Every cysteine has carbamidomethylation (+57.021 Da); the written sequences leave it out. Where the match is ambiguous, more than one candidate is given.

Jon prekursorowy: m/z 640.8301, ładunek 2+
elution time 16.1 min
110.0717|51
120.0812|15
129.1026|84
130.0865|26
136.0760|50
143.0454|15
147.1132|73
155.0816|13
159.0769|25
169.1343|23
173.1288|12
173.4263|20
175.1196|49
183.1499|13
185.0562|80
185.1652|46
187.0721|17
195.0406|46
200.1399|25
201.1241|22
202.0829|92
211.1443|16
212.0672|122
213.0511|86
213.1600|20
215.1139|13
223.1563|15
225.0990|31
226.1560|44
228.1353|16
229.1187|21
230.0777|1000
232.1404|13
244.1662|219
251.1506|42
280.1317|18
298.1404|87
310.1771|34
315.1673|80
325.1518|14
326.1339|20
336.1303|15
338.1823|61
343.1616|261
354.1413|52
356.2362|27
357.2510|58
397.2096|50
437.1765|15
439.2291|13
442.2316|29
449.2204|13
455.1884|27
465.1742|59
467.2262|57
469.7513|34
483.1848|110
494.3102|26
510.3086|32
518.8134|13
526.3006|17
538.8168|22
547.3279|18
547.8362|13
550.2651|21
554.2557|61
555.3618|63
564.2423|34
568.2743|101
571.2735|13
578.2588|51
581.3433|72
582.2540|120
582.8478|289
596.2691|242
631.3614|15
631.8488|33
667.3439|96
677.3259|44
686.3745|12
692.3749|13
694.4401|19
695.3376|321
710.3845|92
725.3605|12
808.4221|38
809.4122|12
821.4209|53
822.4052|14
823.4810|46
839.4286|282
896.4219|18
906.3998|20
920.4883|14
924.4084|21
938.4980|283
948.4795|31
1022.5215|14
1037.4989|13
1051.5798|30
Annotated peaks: 110.07 = imm(H), 129.10 = y1-H2O, 130.09 = y1-NH3, 147.11 = y1, 183.15 = int. LP-CO, 185.17 = int. IV-CO, 200.14 = int. NI-CO, 201.12 = int. VE-CO, 202.08 = a2, 211.14 = int. LP, 212.07 = b2-H2O, 213.05 = b2-NH3, 213.16 = int. IV, 223.16 = int. HL-CO, 225.10 = int. SH, 226.16 = y2-H2O, 228.14 = int. NI, 229.12 = int. VE, 230.08 = b2, 244.17 = y2, 251.15 = int. HL, 315.17 = a3, 325.15 = b3-H2O, 326.13 = b3-NH3, 336.13 = int. ESH-H2O, 338.18 = int. SHL, 343.16 = b3, 354.14 = int. ESH, 357.25 = y3, 442.23 = b4, 467.23 = int. ESHL, 469.75 = y8++, 483.18 = int. EESH, 494.31 = y4, 571.27 = b5, 581.34 = y5, 692.37 = y6-H2O, 710.38 = y6, 821.42 = y7-H2O, 822.41 = y7-NH3, 839.43 = y7, 906.40 = b8-H2O, 920.49 = y8-H2O, 924.41 = b8, 938.50 = y8, 1037.50 = b9, 1051.58 = y9
Rank 1: DNIVEESHLPK 0.99
Molecular formula: C55H89N15O20 | Precursor mass error: +3.8 ppm | Share of listed intensity explained: 60% | Bond coverage: 9 of 10 | Measured neutral mass: 1279.646 Da | Stretches of unproven order: D1-N2

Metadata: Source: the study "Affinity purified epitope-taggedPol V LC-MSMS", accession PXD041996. The sample material stems from Arabidopsis thaliana. Experimental condition: strain: T87 cell line; material: cultured cells; genotype: stably expressing 3xFLAG-10xHis-NRPE1 and GFP; extract: anti-FLAG affinity purified Pol V complex; medium: JPL3 medium. Digestion protease: trypsin. Mass spectrometer Q Exactive, fragmentation HCD.